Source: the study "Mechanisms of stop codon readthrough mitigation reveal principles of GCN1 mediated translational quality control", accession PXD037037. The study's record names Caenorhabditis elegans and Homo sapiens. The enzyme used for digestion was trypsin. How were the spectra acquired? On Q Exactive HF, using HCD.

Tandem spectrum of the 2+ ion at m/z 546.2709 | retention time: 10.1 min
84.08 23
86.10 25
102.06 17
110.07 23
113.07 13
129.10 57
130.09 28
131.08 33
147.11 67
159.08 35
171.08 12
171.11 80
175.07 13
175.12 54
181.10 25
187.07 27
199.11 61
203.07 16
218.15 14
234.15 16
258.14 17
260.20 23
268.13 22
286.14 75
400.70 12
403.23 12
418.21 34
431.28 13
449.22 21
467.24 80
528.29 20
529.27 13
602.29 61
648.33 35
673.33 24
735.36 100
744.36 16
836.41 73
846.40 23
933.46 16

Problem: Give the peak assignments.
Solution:
* 84.08 = imm K-NH3
* 129.10 = y1-H2O
* 130.09 = y1-NH3
* 131.08 = a2
* 147.11 = y1
* 159.08 = b2
* 218.15 = y2
* 268.13 = int(SPT-H2O)
* 286.14 = int(SPT)
* 403.23 = y5
* 467.24 = y11^2
* 529.27 = y7-H2O
* 648.33 = y8
* 735.36 = y9
* 836.41 = y10
* 933.46 = y11

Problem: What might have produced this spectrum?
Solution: ASPTSTGSGGAAK - very high, 99%

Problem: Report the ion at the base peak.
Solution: Identity of m/z 735.36: y9 - the last 9 residues (STGSGGAAK), charge 1+.

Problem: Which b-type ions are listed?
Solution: b2.

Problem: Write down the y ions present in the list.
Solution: y1, y2, y5, y8, y9, y10 and y11.

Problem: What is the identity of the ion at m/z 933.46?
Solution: The peak at m/z 933.46 is the ion y11, which here means the last 11 residues (PTSTGSGGAAK), charge 1+.